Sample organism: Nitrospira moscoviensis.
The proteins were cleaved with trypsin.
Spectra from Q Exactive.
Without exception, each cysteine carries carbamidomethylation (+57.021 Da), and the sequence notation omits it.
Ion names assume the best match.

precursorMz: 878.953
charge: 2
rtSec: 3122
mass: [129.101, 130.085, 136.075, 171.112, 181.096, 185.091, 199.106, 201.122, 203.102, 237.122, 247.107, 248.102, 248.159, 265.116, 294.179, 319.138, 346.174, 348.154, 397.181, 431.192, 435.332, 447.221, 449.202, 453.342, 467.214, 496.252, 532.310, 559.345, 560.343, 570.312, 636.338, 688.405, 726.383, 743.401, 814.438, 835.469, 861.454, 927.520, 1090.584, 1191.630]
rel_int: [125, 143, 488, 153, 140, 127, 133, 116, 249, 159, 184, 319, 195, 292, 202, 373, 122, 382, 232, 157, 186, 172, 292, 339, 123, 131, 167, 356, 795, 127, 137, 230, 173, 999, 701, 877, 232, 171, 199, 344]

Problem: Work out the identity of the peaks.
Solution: 248.159 (y2 +TK), 532.310 (y5 +GQV), 743.401 (y7 +PN), 814.438 (y8 +A), 927.520 (y9 +I), 1090.584 (y10 +Y), 1191.630 (y11 +T), 203.102 (b2 +TT), 467.214 (b4 +YT), 129.101 (y1-H2O), 130.085 (y1-NH3), 185.091 (b2-H2O), 348.154 (b3-H2O), 449.202 (b4-H2O), 201.122 (int TV), 237.122 (int TY-CO), 247.107 (int TY-H2O), 265.116 (int TY), 397.181 (int PNGQ), 496.252 (int PNGQV), 136.075 (Imm-Y)

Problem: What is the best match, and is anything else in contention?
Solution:
  TTYTVTYIAPNGQVTK (0.99)

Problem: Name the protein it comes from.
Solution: 2Fe-2S ferredoxin (fdxB, A0A0K2GI98), residues 18 to 33.

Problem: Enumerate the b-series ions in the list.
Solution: b2 and b4.